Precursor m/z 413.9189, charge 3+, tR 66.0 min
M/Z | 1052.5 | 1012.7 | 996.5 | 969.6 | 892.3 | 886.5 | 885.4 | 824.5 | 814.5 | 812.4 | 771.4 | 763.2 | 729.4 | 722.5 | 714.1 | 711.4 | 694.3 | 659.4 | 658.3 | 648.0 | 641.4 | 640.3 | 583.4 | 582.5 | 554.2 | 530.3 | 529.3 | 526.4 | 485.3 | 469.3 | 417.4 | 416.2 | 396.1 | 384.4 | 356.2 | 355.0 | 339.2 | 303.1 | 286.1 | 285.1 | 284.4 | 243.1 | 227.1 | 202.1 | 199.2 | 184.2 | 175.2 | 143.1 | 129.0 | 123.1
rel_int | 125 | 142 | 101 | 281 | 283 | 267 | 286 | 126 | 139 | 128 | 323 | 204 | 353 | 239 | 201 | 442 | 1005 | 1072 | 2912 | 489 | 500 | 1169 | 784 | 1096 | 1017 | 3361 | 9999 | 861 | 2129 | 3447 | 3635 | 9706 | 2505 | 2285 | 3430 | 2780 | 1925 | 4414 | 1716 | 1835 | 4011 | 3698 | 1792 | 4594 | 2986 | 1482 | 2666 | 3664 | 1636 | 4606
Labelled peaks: y4 at 529.3 | y3 at 416.2 | y2 at 303.1 | y3 M+1 at 417.4 | b4 or b8^2 at 469.3 | b6^2 at 356.2 | y4 M+1 at 530.3 | a2 at 199.2 | y5 at 658.3 | y1 at 175.2 | y2-H2O at 285.1 | b2 at 227.1 | y5-H2O at 640.3 | y5 M+1 at 659.4 | b6-NH3 at 694.3 | y5-H2O M+1 at 641.4 | b6 at 711.4 | y6 at 771.4 | y7 at 885.4 | b7 at 824.5
Putative IDs:
1) LLQNLEILQR (99%)
Chemical formula: C55H98N16O16; Calculated mass: 1238.7347 Da; Error: +0.2 ppm; Intensity explained: 56%; Backbone bonds with an ion: 8 of 9; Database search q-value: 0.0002; Source protein: Oxysterol-binding protein-related protein 6 (Osbpl6, Q8BXR9); Protein's organism: Mus musculus; Residues whose order the peaks leave open: none

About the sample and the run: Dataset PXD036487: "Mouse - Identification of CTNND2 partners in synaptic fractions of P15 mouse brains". Biological source: Mus musculus. Sample details: strain: Swiss; material: brain synaptic membrane fraction; time: postnatal day 15. The enzyme used for digestion was trypsin. The measurements used Orbitrap Fusion as the mass spectrometer and HCD for fragmentation. The fragment scans are low resolution (about ±0.5 m/z).